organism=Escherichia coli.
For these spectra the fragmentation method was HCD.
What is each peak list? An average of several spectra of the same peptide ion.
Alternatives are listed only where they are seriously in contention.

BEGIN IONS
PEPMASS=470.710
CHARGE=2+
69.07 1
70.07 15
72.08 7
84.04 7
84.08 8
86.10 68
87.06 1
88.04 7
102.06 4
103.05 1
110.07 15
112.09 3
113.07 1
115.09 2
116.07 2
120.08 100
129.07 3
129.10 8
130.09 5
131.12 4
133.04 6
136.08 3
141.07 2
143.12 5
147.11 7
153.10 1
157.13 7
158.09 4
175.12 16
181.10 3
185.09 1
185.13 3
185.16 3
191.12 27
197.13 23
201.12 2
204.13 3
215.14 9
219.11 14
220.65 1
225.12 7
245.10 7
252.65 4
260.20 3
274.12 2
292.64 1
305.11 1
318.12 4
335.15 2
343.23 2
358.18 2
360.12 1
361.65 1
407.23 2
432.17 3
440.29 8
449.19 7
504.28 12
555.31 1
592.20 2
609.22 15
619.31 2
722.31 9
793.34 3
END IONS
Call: FALC[+57.0215]NC[+57.0215]R
Probability: 0.99
Theoretical neutral mass: 939.4055 Da | Bond coverage: 6 of 6 | Organism: Escherichia coli | Order not shown by the fragments: none
Fragment assignments: 86.10 [imm. L/I], 87.06 [imm. N], 112.09 [imm. R-NH3], 120.08 [imm. F], 133.04 [imm. C(cam)], 157.13 [int AL-CO], 158.09 [y1-NH3], 175.12 [y1], 185.13 [int AL], 191.12 [a2], 219.11 [b2], 274.12 [int LC[+57.0215]], 305.11 [y4(2+)], 318.12 [y2-NH3], 335.15 [y2], 361.65 [y5(2+)], 432.17 [y3-NH3], 449.19 [y3], 592.20 [y4-NH3], 609.22 [y4], 722.31 [y5], 793.34 [y6]